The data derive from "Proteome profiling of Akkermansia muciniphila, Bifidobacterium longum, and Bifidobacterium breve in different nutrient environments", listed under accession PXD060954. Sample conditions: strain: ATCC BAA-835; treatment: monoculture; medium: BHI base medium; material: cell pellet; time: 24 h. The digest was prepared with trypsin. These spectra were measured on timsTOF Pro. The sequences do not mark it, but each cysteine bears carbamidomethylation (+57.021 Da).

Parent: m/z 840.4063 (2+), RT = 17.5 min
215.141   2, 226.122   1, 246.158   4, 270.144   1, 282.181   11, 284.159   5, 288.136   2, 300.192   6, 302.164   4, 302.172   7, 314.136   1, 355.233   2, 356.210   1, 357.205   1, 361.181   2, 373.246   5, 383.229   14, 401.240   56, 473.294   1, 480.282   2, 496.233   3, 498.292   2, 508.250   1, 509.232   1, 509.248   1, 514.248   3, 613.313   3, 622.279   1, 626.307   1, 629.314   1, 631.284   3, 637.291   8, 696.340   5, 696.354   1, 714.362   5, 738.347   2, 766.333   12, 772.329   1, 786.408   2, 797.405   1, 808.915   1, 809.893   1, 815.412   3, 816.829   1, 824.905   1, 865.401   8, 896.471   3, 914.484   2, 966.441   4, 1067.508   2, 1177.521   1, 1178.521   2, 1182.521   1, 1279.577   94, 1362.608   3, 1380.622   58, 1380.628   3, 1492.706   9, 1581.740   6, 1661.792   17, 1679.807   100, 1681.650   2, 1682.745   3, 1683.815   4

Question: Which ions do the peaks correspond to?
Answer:
  215.141 internal-IT
  246.158 y2
  282.181 b3-H2O
  284.159 internal-SIT-H2O
  300.192 b3
  302.172 internal-SIT
  314.136 internal-TPD
  361.181 y3
  373.246 a4
  383.229 b4-H2O
  401.240 b4
  480.282 b5-H2O
  498.292 b5
  508.250 y4
  514.248 internal-PDTTV
  613.313 b6
  631.284 y11-H2O++
  637.291 y5
  696.354 b7-H2O
  714.362 b7
  738.347 y13-H2O++
  766.333 y6
  797.405 b8-H2O
  815.412 b8
  865.401 y7
  896.471 b9-H2O
  914.484 b9
  966.441 y8
  1067.508 y9
  1182.521 y10
  1279.577 y11
  1362.608 y12-H2O
  1380.628 y12
  1679.807 prec

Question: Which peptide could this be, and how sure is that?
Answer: VSITPDTTVEEFDAR
Match confidence: very high
Competing matches: nothing close

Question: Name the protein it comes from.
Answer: Band 7 protein (Amuc_1175, B2URB5), residues 76 to 90.

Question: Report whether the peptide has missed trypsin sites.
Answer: Missed cleavages: none.